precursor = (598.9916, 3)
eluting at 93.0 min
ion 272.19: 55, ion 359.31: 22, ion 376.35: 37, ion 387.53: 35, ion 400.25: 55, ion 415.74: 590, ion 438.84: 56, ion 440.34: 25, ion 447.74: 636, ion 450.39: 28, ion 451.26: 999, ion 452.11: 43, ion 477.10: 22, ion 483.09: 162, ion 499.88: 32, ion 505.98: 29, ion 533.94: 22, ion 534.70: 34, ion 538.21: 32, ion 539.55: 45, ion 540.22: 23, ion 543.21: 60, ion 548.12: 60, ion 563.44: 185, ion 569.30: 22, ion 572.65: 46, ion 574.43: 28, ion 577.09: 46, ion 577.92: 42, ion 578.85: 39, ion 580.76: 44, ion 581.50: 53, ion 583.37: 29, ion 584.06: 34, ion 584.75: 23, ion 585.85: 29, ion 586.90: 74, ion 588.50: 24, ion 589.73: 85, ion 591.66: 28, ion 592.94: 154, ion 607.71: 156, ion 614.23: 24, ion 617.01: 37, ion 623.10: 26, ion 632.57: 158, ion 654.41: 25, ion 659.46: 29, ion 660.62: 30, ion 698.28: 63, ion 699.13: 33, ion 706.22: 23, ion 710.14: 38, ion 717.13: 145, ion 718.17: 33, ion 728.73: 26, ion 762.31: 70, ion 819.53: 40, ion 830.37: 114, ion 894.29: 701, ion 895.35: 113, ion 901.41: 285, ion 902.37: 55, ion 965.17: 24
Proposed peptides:
1. (tmt)-TEASVLAPSFYQPR: confident
Precursor mass error: +0.8 ppm | Bonds covered: 9 of 13 | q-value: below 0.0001 | Protein match: Unconventional myosin-IXa (Myo9a, Q8C170) | Protein's organism: Mus musculus | Precursor neutral mass: 1793.953 Da
Peak annotations:
ion 272.19: 55 = y2, ion 359.31: 22 = unknown, ion 376.35: 37 = unknown, ion 387.53: 35 = unknown, ion 400.25: 55 = y3, ion 415.74: 590 = b6 2+, ion 438.84: 56 = unknown, ion 440.34: 25 = unknown, ion 447.74: 636 = y7 2+, ion 450.39: 28 = unknown, ion 451.26: 999 = b7 2+, ion 452.11: 43 = unknown, ion 477.10: 22 = unknown, ion 483.09: 162 = y8 2+, ion 499.88: 32 = unknown, ion 505.98: 29 = unknown, ion 533.94: 22 = unknown, ion 534.70: 34 = unknown, ion 538.21: 32 = unknown, ion 539.55: 45 = unknown, ion 540.22: 23 = unknown, ion 543.21: 60 = unknown, ion 548.12: 60 = unknown, ion 563.44: 185 = y4, ion 569.30: 22 = unknown, ion 572.65: 46 = unknown, ion 574.43: 28 = unknown, ion 577.09: 46 = unknown, ion 577.92: 42 = unknown, ion 578.85: 39 = unknown, ion 580.76: 44 = unknown, ion 581.50: 53 = unknown, ion 583.37: 29 = unknown, ion 584.06: 34 = unknown, ion 584.75: 23 = unknown, ion 585.85: 29 = unknown, ion 586.90: 74 = unknown, ion 588.50: 24 = unknown, ion 589.73: 85 = y10 2+, ion 591.66: 28 = unknown, ion 592.94: 154 = precursor-H2O 3+, ion 607.71: 156 = b10-H2O 2+, ion 614.23: 24 = unknown, ion 617.01: 37 = unknown, ion 623.10: 26 = unknown, ion 632.57: 158 = y11 2+, ion 654.41: 25 = unknown, ion 659.46: 29 = unknown, ion 660.62: 30 = unknown, ion 698.28: 63 = unknown, ion 699.13: 33 = unknown, ion 706.22: 23 = unknown, ion 710.14: 38 = y5, ion 717.13: 145 = b5, ion 718.17: 33 = b5 iso1, ion 728.73: 26 = unknown, ion 762.31: 70 = unknown, ion 819.53: 40 = unknown, ion 830.37: 114 = b6, ion 894.29: 701 = y7, ion 895.35: 113 = y7 iso1, ion 901.41: 285 = b7, ion 902.37: 55 = b7 iso1, ion 965.17: 24 = unknown

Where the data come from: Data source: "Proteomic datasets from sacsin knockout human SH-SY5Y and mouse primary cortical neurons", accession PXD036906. The analysed material came from Mus musculus. The digesting enzyme was trypsin. Fragmentation technique: CID. Fragment m/z values are accurate only to about 0.5.